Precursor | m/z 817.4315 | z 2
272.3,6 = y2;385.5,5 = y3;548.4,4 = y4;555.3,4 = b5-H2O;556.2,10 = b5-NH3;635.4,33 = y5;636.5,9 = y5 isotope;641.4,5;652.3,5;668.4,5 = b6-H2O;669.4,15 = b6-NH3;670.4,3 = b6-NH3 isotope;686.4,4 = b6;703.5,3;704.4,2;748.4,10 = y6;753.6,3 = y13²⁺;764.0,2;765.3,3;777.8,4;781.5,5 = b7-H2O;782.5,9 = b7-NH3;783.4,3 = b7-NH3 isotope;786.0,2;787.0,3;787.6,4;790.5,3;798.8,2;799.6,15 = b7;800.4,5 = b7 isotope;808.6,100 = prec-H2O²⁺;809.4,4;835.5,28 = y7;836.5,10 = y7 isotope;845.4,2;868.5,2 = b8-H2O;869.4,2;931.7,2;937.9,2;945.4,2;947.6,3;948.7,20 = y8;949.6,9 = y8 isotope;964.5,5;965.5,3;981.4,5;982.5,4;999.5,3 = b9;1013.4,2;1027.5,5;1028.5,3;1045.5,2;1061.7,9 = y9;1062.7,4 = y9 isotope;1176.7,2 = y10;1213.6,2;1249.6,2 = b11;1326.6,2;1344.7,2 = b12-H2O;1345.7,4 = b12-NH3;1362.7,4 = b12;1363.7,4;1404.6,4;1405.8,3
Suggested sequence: QTNNDILSISYLPR
Confidence: very high
Chemical formula: C71H116N20O24
Monoisotopic mass: 1632.8471 Da
Mass error: +0.8 ppm
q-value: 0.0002

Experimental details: Organisms in this study: Bathymodiolus thermophilus and Bathymodiolus azoricus. Protease: trypsin. The fragment scans are low resolution (about ±0.5 m/z).